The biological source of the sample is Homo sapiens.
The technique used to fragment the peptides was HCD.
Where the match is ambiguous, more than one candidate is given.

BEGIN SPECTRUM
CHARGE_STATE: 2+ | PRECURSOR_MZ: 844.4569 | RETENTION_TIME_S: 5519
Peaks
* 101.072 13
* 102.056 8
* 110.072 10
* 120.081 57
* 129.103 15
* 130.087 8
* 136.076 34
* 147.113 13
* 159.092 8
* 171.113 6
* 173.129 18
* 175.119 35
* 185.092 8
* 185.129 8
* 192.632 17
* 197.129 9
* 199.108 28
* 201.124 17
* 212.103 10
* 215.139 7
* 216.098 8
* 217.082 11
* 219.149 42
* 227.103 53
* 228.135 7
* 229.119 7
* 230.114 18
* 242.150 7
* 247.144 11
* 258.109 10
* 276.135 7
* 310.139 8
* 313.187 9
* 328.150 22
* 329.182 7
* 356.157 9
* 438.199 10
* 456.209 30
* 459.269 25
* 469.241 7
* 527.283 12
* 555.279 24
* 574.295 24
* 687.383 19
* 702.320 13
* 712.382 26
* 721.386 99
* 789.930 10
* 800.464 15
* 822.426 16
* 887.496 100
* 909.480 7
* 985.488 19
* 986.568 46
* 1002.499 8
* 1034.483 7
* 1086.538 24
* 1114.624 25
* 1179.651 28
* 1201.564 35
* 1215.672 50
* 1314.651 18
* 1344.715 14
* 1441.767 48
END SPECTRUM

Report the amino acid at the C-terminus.
Arginine, symbol R.

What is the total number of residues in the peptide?
Residue count: 15.

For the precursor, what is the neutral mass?
1686.899 Da, the result of (m/z minus 1.00728) times 2.

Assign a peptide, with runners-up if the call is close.
FVPETQVSLLDNGLR, 0.99

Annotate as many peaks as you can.
y8 887.496
y13 2+ 721.386
Imm-F 120.081
int. PE 227.103
y11 1215.672
y13 1441.767
y9 986.568
a2 219.149
y1 175.119
int. PETQ 456.209
int. PE-CO 199.108
y13-H2O 2+ 712.382
b10 1114.624
y4 459.269
int. PETQV 555.279
int. PET 328.150
y6 687.383
int. TQ 230.114
int. SL-CO 173.129
int. SL 201.124
y7 800.464
y12 1344.715
Imm-Q 101.072
b2 247.144
int. TQ-H2O 212.103
int. VP 197.129
int. PET-H2O 310.139
Imm-E 102.056
int. TQV 329.182
int. LD 229.119
int. QV 228.135
int. GL 171.113

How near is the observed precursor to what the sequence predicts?
Calculated m/z 844.4543 implies an error of +3.1 ppm.

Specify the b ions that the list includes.
b2 and b10.